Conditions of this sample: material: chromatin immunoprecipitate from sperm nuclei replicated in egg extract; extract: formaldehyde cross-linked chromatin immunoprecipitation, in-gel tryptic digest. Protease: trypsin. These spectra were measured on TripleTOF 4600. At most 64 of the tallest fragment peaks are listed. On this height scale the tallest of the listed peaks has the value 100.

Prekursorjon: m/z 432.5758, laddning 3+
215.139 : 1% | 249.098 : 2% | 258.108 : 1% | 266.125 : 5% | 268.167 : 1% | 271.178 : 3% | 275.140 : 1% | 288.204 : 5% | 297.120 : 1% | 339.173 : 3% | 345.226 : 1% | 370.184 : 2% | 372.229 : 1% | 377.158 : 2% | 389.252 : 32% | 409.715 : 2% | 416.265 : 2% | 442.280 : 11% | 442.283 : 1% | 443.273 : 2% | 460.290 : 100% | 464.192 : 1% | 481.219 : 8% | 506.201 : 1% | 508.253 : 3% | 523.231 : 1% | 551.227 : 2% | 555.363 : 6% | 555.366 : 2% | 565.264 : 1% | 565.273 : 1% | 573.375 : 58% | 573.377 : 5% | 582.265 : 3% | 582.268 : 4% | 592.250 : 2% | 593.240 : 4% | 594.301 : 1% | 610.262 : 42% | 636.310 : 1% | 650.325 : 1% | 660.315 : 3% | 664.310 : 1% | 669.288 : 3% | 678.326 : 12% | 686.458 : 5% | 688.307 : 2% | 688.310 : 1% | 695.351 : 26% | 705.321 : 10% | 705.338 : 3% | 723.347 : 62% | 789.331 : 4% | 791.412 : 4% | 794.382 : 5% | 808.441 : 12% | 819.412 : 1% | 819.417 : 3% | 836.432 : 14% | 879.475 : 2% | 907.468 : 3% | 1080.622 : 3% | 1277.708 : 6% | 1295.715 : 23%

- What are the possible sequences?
  SQHQELLATIR, probability 99%

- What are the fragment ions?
  m/z 215.139: internal-TI
m/z 258.108: internal-QE
m/z 266.125: internal-QH
m/z 271.178: y2-17
m/z 288.204: y2
m/z 297.120: b5-17^2
m/z 372.229: y3-17
m/z 389.252: y3
m/z 409.715: b7-18^2
m/z 442.280: y4-18
m/z 460.290: y4
m/z 464.192: b4-17
m/z 481.219: b4
m/z 508.253: internal-HQEL
m/z 523.231: internal-QHQE
m/z 555.363: y5-18
m/z 573.375: y5
m/z 582.265: a5
m/z 592.250: b5-18
m/z 593.240: b5-17
m/z 610.262: b5
m/z 686.458: y6
m/z 695.351: a6
m/z 705.338: b6-18
m/z 723.347: b6
m/z 808.441: a7
m/z 836.432: b7
m/z 879.475: a8
m/z 907.468: b8
m/z 1080.622: y9
m/z 1295.715: precursor

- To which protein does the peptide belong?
  ATP synthase F(1) complex subunit alpha, mitochondrial (atp5f1a, P08428), residues 509 to 519; number of other genes with the same peptide: 3.

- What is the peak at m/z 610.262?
  The ion observed at m/z 610.262 is b5. It represents the first 5 residues (SQHQE), charge 1+.

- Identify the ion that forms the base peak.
  For m/z 460.290, the assignment is y4: the last 4 residues (ATIR), charge 1+.